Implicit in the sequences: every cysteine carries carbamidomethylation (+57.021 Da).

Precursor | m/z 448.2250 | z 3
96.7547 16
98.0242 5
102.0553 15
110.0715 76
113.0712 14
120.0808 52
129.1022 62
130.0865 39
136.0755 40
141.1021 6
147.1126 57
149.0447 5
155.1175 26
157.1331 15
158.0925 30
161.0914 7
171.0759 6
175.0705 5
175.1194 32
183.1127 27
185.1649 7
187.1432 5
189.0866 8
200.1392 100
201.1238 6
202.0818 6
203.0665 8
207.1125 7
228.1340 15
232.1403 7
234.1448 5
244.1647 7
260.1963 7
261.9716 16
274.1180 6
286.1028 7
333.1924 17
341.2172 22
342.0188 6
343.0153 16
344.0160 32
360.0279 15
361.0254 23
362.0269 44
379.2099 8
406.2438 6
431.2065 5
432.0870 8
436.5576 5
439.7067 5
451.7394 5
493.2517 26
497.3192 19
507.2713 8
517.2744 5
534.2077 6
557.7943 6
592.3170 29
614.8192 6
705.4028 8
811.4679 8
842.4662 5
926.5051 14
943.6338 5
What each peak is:
ion	m/z
y_1	175.1194
y_2	232.1403
y_3	379.2099
y_4	493.2517
y_5	592.3170
y_6	705.4028
y_7	842.4662
y_11(2+)	614.8192
a_2	158.0925
imm H	110.0715
imm F	120.0808
Best candidate: NASNNHIVNFGR (99%)
Calculated mass: 1341.6538 Da
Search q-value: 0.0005
Protein: RRM domain-containing protein (TRIADDRAFT_60275, B3S7S4)

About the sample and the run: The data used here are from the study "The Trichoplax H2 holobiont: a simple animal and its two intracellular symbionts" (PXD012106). The biological source of the sample is Trichoplax sp. H2. Sample details: material: whole animals. Enzymatic digestion was performed using trypsin. Fragmentation: HCD; instrument: Q Exactive.